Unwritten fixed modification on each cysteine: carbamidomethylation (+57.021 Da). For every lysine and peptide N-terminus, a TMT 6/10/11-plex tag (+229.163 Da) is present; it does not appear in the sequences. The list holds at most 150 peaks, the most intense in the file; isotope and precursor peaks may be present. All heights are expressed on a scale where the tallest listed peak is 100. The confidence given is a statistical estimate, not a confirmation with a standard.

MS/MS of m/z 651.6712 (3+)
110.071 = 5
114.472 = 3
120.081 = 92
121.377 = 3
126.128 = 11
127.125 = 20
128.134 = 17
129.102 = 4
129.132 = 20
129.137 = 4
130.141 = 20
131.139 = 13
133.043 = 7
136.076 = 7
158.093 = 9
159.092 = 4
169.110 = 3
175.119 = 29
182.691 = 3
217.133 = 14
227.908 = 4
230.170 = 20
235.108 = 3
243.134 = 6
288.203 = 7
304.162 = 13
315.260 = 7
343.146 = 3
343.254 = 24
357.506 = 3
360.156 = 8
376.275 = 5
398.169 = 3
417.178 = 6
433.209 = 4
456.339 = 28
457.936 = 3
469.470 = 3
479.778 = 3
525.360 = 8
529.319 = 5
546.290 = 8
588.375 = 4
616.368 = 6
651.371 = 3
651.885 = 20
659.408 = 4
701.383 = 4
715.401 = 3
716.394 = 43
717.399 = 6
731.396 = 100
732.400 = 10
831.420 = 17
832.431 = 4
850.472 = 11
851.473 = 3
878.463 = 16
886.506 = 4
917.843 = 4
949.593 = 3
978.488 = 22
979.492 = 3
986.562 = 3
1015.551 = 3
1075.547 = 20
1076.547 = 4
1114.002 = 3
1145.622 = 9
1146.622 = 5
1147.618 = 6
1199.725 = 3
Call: LICDFPFDGLLEER, 99%
Modified residues: only the fixed ones
Error: +0.1 ppm
Share of listed intensity explained: 79%
Backbone bonds with an ion: 11 of 13
From protein: Vam6/Vps39-like protein (VPS39, Q96JC1)
Species: Homo sapiens
Residues the ladder does not order: G9-L10, L11-E12
What each peak is: y1 (175.119), y2 (304.162), y4 (546.290), y6 (716.394), y7 (831.420), y8 (978.488), y9 (1075.547), b1 (343.254), b2 (456.339), b3 (616.368), b4 (731.396), b5 (878.463), y1-NH3 (158.093), a1 (315.260), a3 (588.375), a5 (850.472), int LE (243.134), int DFP (360.156), int PFDG (417.178), int FDGL (433.209), imm F (120.081), imm C(cam) (133.043), cleaved tag (230.170), reporter ion (126.128), reporter ion (127.125), reporter ion (128.134), reporter ion (129.132), reporter ion (129.137), reporter ion (130.141), reporter ion (131.139), y6 M+1 (717.399), b4 M+1 (732.400), y7 M+1 (832.431), a5 M+1 (851.473), y8 M+1 (979.492), y9 M+1 (1076.547)

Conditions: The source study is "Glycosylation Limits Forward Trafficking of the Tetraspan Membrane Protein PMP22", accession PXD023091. The material is from Homo sapiens. Conditions of this sample: strain: HEK293; material: cell lysate; treatment: anti-myc co-immunoprecipitation (PMP22 bait); extract: anti-myc immunoprecipitate; method: TMT 6-plex, MudPIT LC-MS/MS. The proteins were cleaved with trypsin. For these spectra the fragmentation method was HCD.